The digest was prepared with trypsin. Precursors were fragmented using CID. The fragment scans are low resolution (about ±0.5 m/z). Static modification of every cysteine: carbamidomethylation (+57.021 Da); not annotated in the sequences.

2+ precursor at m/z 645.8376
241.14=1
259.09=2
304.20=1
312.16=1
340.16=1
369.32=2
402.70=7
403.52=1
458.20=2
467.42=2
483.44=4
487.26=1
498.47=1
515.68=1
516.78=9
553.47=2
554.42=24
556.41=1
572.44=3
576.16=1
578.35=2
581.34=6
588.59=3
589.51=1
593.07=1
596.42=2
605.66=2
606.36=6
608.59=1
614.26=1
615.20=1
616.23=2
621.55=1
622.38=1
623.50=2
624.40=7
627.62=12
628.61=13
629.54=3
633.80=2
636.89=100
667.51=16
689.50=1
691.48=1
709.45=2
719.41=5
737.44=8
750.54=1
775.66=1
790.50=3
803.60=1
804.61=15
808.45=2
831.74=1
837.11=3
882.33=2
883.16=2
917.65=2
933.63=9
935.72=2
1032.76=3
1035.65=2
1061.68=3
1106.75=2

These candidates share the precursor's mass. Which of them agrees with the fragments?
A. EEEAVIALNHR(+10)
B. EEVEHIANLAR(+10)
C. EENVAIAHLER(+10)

Best fit: B
b and y ions matched in the spectrum: 6 for A, 20 for B and 6 for C.

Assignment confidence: 0.99
Assignments:
  483.44 y4
  554.42 y5
  667.51 y6
  804.61 y7
  933.63 y8
  467.42 y8²⁺
  1032.76 y9
  516.78 y9²⁺
  581.34 y10²⁺
  624.40 b5
  737.44 b6
  572.44 y10-H2O²⁺
  606.36 b5-H2O
  719.41 b6-H2O
  790.50 b7-H2O
  636.89 prec-H2O²⁺